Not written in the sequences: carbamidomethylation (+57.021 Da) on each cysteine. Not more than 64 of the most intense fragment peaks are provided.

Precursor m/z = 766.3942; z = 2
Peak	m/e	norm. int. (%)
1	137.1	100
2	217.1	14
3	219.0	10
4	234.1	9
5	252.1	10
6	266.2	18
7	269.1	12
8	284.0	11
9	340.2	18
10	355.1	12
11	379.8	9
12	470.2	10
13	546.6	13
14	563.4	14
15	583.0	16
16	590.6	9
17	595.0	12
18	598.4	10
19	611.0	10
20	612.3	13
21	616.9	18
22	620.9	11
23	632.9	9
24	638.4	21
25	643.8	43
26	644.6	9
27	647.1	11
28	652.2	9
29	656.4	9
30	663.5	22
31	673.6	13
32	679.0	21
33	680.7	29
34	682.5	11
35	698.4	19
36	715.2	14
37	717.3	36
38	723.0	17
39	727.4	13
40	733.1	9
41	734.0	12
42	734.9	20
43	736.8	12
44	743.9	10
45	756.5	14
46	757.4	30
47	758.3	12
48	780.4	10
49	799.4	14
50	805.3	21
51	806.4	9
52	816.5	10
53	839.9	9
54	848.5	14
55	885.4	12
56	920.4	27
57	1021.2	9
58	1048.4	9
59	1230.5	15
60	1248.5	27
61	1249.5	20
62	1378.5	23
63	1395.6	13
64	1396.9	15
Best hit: K[+8.0142]FAEQDAK[+8.0142]EEANK[+8.0142]
ID confidence: very high
Chemical formula: C46[13C]18H102N12[15N]6O24
Theoretical neutral mass: 1530.7740 Da
Explained intensity: 46%
From protein: Peptidyl-prolyl cis-trans isomerase FKBP5 (FKBP5, Q13451)
Assignments: y(1)-H2O at 137.1, y(2)-NH3 at 252.1, b(2)-H2O at 266.2, y(2) at 269.1, b(2) at 284.0, y(3) at 340.2, b(3) at 355.1, y(5) at 598.4, b(5) at 612.3, y(12)++ at 698.4, y(6)-NH3 at 717.3, b(6) at 727.4, parent-H2O++ at 757.4, b(7)-H2O at 780.4, y(7) at 805.3, y(7) isotope at 806.4, y(8) at 920.4, y(9) at 1048.4, y(11)-H2O at 1230.5, y(11) at 1248.5, y(11) isotope at 1249.5, y(12)-NH3 at 1378.5, y(12) at 1395.6

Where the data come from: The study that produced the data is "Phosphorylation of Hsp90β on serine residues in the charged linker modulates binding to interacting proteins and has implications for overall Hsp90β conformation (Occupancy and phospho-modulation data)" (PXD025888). The sample is from Homo sapiens. Measured on Orbitrap Fusion. Expect fragment mass errors of up to 0.5 m/z.